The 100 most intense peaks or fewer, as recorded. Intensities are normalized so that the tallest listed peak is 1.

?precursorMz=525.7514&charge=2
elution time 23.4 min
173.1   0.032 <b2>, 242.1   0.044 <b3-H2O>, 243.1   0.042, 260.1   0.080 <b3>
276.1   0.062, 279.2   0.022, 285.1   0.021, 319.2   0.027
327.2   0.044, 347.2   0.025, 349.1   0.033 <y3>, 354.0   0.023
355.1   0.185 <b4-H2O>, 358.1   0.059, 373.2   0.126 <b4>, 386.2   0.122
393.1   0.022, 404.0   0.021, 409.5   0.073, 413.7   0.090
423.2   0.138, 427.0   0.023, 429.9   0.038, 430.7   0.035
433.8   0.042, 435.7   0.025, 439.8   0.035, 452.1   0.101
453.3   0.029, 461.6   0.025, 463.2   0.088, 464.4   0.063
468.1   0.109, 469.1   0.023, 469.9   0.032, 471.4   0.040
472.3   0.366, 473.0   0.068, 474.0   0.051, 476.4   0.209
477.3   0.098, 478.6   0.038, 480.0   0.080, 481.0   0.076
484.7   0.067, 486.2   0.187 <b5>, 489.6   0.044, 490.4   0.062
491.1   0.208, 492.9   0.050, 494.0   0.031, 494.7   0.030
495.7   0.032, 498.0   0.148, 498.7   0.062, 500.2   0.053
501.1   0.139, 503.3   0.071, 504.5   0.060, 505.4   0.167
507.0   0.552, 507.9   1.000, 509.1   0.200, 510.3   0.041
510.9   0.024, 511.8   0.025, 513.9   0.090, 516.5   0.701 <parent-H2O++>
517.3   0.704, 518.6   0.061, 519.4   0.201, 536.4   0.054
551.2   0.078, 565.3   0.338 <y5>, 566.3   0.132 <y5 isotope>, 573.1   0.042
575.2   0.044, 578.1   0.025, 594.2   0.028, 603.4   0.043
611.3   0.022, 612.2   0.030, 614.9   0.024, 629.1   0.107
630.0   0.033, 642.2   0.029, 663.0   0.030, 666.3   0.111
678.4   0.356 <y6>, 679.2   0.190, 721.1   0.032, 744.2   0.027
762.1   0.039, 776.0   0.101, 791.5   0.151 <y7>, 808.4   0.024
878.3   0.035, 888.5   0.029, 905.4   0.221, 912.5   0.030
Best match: DGSILSESDK (0.99)
Modifications: none
Molecular formula: C42H71N11O20
Intensity explained: 23%
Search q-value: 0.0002
Residues the ladder does not order: D1-G2, S6-E7, S8-K10

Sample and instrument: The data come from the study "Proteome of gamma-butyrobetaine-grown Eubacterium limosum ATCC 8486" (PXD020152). This one is from Eubacterium limosum. Proteome of Eubacterium limosum grown on gamma-butyrobetaine to identify enzymes for its demethylation. Four biological replicate cultures were analyzed; comparison to lactate-grown cells comes from earlier datasets. Experimental condition: strain: ATCC 8486; genome: CP019962.1; material: cells; treatment: gamma-butyrobetaine as growth substrate; dose: 50 mM; medium: defined anaerobic low salt medium. The peptides result from digestion with trypsin. MS used: Orbitrap Fusion. Expect fragment mass errors of up to 0.5 m/z.